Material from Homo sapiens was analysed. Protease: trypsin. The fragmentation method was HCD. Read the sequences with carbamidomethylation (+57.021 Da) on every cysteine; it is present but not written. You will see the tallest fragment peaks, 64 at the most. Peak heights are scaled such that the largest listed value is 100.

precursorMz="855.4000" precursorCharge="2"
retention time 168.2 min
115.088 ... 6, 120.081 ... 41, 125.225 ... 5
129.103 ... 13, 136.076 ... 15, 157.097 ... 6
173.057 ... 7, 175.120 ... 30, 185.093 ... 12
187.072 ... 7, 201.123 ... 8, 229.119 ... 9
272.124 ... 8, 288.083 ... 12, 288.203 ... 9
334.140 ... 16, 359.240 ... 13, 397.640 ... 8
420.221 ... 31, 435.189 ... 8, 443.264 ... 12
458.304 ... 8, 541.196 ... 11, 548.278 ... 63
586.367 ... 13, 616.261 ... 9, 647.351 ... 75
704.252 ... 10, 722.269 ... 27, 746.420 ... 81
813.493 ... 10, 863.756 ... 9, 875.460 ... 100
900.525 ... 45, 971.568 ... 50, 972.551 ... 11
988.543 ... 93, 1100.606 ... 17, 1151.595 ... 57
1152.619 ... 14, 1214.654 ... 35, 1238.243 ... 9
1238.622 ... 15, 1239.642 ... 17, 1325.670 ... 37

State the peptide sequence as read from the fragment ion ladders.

Precursor (2+) at m/z 855.4000: neutral mass 1708.785 Da.

y ladder, read from the C-terminal end, beginning with water plus a proton (19.018):
y1 175.120: +156.102 = R
y? 420.221: +245.101 = possibly M + N (order not shown)
y? 548.278: +128.057 = Q
y? 647.351: +99.073 = V
y? 746.420: +99.069 = V
y? 875.460: +129.040 = E
y? 988.543: +113.083 = L/I
y? 1151.595: +163.052 = Y
y? 1238.622: +87.027 = S
y? 1325.670: +87.048 = S
From the last y ion up to MH+: 384.12 = a gap that this step does not resolve

b ladder as read from the N-terminus, with a proton (1.007) as the base:
b2 173.057: +172.050 = possibly D + G (order not shown)
b3 288.083: +115.026 = D
b? 722.269: +434.186 = a gap that this step does not resolve

b 288.083 plus y 1325.670 differs from the neutral mass plus two protons by 97.05 = P

These singly charged ions give only part of the sequence: <172.050>DPSSYLEVVQ<245.101>R. Mass does not tell L from I, so L stands for either.

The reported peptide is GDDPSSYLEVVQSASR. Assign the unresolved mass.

172.050 Da is GD, whose residues add up to 172.048.
245.101 Da is SAS, whose residues add up to 245.101.
The whole peptide comes to 1708.790 Da, against 1708.785 measured.

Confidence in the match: 90%
Annotation: imm. Y at 136.076, internal PS-CO at 157.097, b2 at 173.057, y1 at 175.120, internal PS at 185.093, internal EV-CO at 201.123, internal EV at 229.119, internal PSS at 272.124, b3 at 288.083, y4 at 420.221, internal PSSY at 435.189, b6-H2O at 541.196, y5 at 548.278, y6 at 647.351, b7-H2O at 704.252, b7 at 722.269, y7 at 746.420, y8 at 875.460, y9 at 988.543, y10 at 1151.595, y11 at 1238.622, y12 at 1325.670